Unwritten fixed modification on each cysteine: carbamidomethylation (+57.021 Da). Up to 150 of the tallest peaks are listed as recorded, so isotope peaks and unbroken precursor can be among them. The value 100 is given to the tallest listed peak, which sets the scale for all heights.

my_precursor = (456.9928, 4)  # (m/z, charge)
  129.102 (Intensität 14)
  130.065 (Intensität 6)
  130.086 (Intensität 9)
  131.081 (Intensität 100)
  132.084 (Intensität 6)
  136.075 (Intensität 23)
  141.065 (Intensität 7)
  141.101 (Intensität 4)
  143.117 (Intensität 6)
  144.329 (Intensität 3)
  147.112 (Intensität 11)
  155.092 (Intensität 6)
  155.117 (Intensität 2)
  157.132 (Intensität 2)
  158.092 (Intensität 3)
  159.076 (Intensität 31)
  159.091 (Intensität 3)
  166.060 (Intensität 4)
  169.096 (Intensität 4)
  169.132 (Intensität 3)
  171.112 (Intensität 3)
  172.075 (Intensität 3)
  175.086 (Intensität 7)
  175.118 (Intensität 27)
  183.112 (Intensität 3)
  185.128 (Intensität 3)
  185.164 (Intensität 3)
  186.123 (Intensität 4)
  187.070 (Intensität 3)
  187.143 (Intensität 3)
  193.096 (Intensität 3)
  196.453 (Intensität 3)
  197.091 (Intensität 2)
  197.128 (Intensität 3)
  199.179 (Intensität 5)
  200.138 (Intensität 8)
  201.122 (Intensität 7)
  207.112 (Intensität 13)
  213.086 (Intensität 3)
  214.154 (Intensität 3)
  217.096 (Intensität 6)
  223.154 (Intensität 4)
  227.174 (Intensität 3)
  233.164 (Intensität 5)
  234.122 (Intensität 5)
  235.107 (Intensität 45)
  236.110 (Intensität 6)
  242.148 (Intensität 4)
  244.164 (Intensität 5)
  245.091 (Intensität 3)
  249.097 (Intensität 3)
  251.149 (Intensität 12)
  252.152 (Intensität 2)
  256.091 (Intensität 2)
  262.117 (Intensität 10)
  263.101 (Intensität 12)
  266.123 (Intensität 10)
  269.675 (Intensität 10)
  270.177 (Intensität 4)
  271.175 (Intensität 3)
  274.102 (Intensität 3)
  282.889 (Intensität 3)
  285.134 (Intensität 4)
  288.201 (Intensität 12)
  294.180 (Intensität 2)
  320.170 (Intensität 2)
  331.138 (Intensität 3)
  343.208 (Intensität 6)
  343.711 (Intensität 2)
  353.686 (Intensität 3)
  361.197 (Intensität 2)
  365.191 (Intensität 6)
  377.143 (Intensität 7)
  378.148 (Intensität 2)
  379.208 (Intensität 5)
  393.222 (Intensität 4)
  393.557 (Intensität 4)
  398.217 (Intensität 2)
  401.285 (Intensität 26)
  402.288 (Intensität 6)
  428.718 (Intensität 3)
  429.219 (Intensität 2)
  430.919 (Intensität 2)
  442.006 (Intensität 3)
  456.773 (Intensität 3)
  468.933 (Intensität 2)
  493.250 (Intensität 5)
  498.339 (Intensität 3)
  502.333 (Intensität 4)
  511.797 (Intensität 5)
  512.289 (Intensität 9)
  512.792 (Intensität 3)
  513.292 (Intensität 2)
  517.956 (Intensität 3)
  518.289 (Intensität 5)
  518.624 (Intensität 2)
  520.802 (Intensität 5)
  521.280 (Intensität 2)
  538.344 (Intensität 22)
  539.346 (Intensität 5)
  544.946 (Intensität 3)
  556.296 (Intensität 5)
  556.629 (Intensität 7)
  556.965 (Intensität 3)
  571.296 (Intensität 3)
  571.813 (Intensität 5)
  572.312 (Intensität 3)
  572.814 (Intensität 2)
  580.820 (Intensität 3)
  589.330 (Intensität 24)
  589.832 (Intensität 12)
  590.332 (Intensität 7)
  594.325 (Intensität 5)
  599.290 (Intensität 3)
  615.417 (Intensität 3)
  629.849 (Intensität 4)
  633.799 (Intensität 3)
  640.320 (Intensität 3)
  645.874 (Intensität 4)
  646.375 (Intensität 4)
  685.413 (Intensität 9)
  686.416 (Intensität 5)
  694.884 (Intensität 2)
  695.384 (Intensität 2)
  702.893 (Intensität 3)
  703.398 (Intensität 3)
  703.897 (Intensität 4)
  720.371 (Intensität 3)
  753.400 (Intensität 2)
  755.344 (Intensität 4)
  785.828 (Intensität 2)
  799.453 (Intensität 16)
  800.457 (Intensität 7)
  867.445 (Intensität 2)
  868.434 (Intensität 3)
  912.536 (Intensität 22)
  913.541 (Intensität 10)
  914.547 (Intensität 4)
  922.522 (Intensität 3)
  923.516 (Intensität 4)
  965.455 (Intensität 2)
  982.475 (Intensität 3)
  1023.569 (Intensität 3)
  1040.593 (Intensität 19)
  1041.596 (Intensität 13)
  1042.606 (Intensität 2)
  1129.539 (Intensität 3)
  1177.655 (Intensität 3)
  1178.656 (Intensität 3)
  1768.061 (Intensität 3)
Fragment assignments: a2 (131.08), a2 M+1 (132.08), b2-H2O (141.07), y1-NH3 (158.09), b2 (159.08), y1 (175.12), int. AD (187.07), int. LL-CO (199.18), int. QL-CO (214.15), int. LH-CO (223.15), int. LL (227.17), int. FN-CO (234.12), int. DF-CO (235.11), int. DF-CO M+1 (236.11), int. QL (242.15), int. LH (251.15), int. LH M+1 (252.15), b3-H2O (256.09), int. FN (262.12), int. DF (263.10), int. HQ (266.12), y4 2+ (269.68), y4 2+ M+1 (270.18), y2-NH3 (271.18), b3 (274.10), int. FH (285.13), y2 (288.20), y5 2+ (343.21), y5 2+ M+1 (343.71), int. NLH (365.19), int. DFN (377.14), int. DFN M+1 (378.15), int. LHQ (379.21), y9 3+ (393.22), y9 3+ M+1 (393.56), int. FHL (398.22), y3 (401.29), y3 M+1 (402.29), y10 3+ (430.92), y11 3+ (468.93), int. NLHQ (493.25), y8-NH3 2+ (512.29), y8-NH3 2+ M+1 (512.79), y8-NH3 2+ M+2 (513.29), y12 3+ (517.96), y12 3+ M+1 (518.29), y12 3+ M+2 (518.62), y8 2+ (520.80), y4 (538.34), y4 M+1 (539.35), y13 3+ (556.30), y13 3+ M+1 (556.63), y13 3+ M+2 (556.97), y9-NH3 2+ (580.82), y9 2+ (589.33), y9 2+ M+1 (589.83), y9 2+ M+2 (590.33), y10 2+ (645.87), y10 2+ M+1 (646.38), y5 (685.41), y5 M+1 (686.42), y11 2+ (702.89), y11 2+ M+1 (703.40), y11 2+ M+2 (703.90), y6 (799.45), y6 M+1 (800.46), y7 (912.54), y7 M+1 (913.54), y7 M+2 (914.55), y8-NH3 (1023.57), y8 (1040.59), y8 M+1 (1041.60), y8 M+2 (1042.61), y9 (1177.66), y9 M+1 (1178.66)
Proposed sequence: SADFNLHQLNFHLLR
ID confidence: 0.99
PTMs: none; Formula: C83H125N25O22; Theoretical neutral mass: 1823.9431 Da; Mass error: -0.6 ppm; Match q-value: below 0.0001; From protein: Arachidonate 15-lipoxygenase type B (LOC115591227, A0A671X1D3); Protein's organism: Sparus aurata; Precursor neutral mass: 1823.942 Da; Order not shown by the fragments: S1-A2

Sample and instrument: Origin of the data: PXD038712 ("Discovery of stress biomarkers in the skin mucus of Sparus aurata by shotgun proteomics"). Origin (species): Sparus aurata. Skin mucus diluted, solubilised with DTT/EDTA buffer, cleaned up with a 2D clean-up kit, SP3 preparation, trypsin/LysC digestion; nanoLC C18 (50 cm) on Q Exactive, positive DDA top-10 HCD. Sample conditions: material: skin mucus; treatment: hypoxia. Proteins were digested with trypsin. Run on Q Exactive.